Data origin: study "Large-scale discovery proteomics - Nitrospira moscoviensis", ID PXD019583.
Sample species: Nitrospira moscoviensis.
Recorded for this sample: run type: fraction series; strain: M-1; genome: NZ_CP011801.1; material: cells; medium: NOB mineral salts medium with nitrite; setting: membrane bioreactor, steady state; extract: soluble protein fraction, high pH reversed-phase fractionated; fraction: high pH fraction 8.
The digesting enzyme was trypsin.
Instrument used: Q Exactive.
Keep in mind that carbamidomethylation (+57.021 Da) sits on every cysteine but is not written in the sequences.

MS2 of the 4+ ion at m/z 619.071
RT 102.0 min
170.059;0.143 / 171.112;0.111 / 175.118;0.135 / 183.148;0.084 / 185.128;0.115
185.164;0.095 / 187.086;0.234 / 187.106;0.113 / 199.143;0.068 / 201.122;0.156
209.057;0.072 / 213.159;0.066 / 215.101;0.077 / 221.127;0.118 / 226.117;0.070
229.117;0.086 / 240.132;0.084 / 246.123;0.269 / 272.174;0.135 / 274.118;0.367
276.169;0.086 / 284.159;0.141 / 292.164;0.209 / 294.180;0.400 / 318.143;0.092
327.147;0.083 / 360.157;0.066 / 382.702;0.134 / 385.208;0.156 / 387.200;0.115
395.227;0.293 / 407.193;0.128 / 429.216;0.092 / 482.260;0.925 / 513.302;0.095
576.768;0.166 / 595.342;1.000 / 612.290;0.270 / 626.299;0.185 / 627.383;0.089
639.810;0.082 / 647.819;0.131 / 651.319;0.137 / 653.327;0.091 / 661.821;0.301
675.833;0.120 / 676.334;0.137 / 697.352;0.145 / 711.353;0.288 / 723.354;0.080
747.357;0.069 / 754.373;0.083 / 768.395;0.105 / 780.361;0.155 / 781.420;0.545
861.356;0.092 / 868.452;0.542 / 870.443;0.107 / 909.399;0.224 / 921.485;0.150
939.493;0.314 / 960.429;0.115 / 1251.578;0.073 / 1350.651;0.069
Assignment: YKDLMEEKDVVALASWLSTFK
Reliability: 0.99
Also possible: n/a
Molecular formula: C114H177N25O34S | Calculated mass: 2472.2610 Da | Intensity explained: 70% | Backbone bonds with an ion: 16 of 20 | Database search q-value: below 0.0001 | Neutral mass: 2472.255 Da | Order not fixed by the main ion series: Y1-K2, L4-M5, K8-D9, F20-K21
Ions assigned: internal VA (171.112); internal AL (185.128); internal DV-CO (187.106); internal VV (199.143); internal LS (201.122); internal DV (215.101); internal DL (229.117); internal SW-CO (246.123); internal SW (274.118); y2-H2O (276.169); b2 (292.164); y2 (294.180); internal DLM (360.157); y6-NH3 2+ (382.702); internal DVVA (385.208); internal SWL (387.200); y3 (395.227); b3 (407.193); y4 (482.260); b9 2+ (576.768); y5 (595.342); b10 2+ (626.299); b5 (651.319); b11 2+ (675.833); b11 2+ isotope (676.334); b12 2+ (711.353); b6 (780.361); y6 (781.420); y7 (868.452); b7 (909.399); y8-H2O (921.485); y8 (939.493); b10 (1251.578); b11 (1350.651)